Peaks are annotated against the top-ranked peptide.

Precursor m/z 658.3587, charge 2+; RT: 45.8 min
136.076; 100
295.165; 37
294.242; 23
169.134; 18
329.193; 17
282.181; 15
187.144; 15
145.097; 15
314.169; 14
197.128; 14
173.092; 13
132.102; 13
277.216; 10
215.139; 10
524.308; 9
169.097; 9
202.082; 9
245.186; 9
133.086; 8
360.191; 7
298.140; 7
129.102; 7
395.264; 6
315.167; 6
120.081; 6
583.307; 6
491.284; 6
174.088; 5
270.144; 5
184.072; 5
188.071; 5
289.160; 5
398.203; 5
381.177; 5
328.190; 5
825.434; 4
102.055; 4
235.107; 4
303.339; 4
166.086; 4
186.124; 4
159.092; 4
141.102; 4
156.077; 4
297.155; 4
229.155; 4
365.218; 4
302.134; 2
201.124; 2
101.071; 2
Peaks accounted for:
132.102 → y1
295.165 → y2
491.284 → y4
173.092 → b2
302.134 → b3
583.307 → b6
825.434 → b8
381.177 → b4-H2O
145.097 → a2
282.181 → int PAL
298.140 → int AEP
360.191 → int PVY
395.264 → int PALL
524.308 → int PALLE
102.055 → imm(E)
136.076 → imm(Y)
Sequences that fit:
#1 TAEPALLEPVYL	0.99
Modified residues: none
Theoretical neutral mass: 1314.7071 Da
Precursor mass error: -3.2 ppm
Share of listed intensity explained: 49%
Cleavages seen: 6 of 11
Order taken from the database: T1-A2, P4-L6, L7-E8, P9-V10

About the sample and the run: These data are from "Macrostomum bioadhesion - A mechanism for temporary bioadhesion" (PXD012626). Taxonomy: Macrostomum lignano. Peptides were produced with chymotrypsin as the protease. Acquired on Q Exactive with HCD.